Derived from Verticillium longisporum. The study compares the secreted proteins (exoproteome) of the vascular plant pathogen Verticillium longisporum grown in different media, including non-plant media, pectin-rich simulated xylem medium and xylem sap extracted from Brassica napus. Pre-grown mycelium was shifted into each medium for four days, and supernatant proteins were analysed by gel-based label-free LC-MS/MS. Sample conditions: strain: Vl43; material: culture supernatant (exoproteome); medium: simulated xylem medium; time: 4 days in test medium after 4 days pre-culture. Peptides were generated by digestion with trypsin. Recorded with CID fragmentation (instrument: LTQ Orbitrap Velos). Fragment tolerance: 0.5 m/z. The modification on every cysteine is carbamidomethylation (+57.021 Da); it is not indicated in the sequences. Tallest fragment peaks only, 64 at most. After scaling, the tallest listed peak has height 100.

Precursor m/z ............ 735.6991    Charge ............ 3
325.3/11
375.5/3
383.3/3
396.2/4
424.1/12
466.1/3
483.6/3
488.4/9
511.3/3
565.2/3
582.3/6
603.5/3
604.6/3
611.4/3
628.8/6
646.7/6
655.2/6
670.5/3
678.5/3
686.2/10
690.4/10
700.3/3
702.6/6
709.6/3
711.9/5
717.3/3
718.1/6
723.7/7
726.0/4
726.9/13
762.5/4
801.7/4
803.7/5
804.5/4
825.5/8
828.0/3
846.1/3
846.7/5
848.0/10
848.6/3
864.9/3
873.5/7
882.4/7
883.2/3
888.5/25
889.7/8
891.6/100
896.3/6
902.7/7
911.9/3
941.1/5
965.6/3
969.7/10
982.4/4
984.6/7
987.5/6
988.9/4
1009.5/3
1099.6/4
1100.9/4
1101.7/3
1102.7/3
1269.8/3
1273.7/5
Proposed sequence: VN(-nh3)AGVSSQGLYHYPATITDTK
Estimated confidence: 70%
Assignments: [(1009.5, "y9"), (711.9, "y12^2"), (848.0, "y15^2"), (891.6, "y16^2"), (941.1, "y17^2"), (969.7, "y18^2"), (325.3, "b4"), (424.1, "b5"), (511.3, "b6"), (896.3, "b10")]